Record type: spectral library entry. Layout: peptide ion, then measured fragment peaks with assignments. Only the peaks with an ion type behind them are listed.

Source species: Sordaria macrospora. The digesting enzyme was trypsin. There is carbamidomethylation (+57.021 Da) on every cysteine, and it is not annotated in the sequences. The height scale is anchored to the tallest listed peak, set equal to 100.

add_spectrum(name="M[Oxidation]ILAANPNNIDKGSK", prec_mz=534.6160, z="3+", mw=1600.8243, productMz=[129.10, 147.11, 157.13, 185.13, 212.10, 233.13, 256.16, 261.13, 291.17, 310.21, 326.14, 374.21, 419.26, 478.25, 516.28, 554.25, 566.33, 579.30, 630.33, 647.38, 671.36, 744.39, 761.41, 858.43, 875.46, 954.51, 972.51, 1086.55, 1140.57, 1157.58, 1228.61], int=[21.7, 6.4, 8.8, 15.8, 12.0, 81.1, 5.7, 21.6, 13.1, 5.6, 5.8, 18.3, 14.7, 6.9, 6.3, 5.8, 10.7, 5.7, 7.4, 10.9, 7.6, 5.0, 21.7, 7.8, 12.0, 4.9, 100.0, 18.4, 4.9, 6.6, 14.3], ann=["y1-H2O", "y1", "int(LA-CO)", "int(LA)", "int(NP)", "a2", "int(LAA)", "b2", "y3", "b3-CH4SO", "int(NPN)", "b3", "y4", "y9-NH3^2", "b5", "int(PNNID)", "b6-CH4SO", "y11^2", "b6", "y6", "y13^2", "y7-NH3", "y7", "y8-NH3", "y8", "y9-H2O", "y9", "y10", "y11-NH3", "y11", "y12"])
How sure: 0.99